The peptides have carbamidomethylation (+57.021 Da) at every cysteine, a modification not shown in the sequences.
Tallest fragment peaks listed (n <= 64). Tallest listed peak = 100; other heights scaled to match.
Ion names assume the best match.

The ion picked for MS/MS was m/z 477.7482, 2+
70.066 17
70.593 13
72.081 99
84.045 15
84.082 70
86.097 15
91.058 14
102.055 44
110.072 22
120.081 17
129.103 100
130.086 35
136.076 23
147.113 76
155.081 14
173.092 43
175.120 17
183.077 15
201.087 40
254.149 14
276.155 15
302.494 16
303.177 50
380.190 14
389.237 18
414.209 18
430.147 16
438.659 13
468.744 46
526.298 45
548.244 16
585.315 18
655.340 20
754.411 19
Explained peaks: 147.113 is y1+ +K | 276.155 is y2+ +Q(+0.98) | 389.237 is y3+ +L | 526.298 is y4+ +H | 655.340 is y5+ +E | 754.411 is y6+ +V | 201.087 is b2+ +EA | 129.103 is y1-H2O+ | 130.086 is y1-NH3+ | 183.077 is b2-H2O+ | 548.244 is b5-H2O+ | 102.055 is a1+ | 173.092 is a2+ | 468.744 is prec-H2O++ | 380.190 is internal EHL | 72.081 is Imm-V | 84.045 is Imm-E-H2O | 84.082 is Imm-K-NH3 | 86.097 is Imm-L/I | 110.072 is Imm-H
Putative peptide: EAVEHLQ(+0.98)K
Confidence in the match: 99%
Molecular formula: C41H67N11O15; Calculated monoisotopic mass: 953.4818 Da; Intensity explained: 75%; Bond coverage: 6 of 7; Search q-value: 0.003; From protein: Apolipoprotein A-IV (APOA4, P06727); Residues: 44-51

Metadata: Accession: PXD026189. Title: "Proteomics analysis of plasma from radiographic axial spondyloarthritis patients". The sample material stems from Homo sapiens. Plasma proteomics of biologic-naive axial spondyloarthritis patients before and during treatment with the TNF inhibitor adalimumab, sampled at baseline, day 3-5, week 2 and week 14. Patients were classified as responders or non-responders by ASAS20 at week 14 to find markers of treatment effect and response. Experimental condition: material: depleted plasma; treatment: adalimumab; clinical group: axial spondyloarthritis, non-responder. Digested with trypsin. For these measurements the instrument was Q Exactive HF.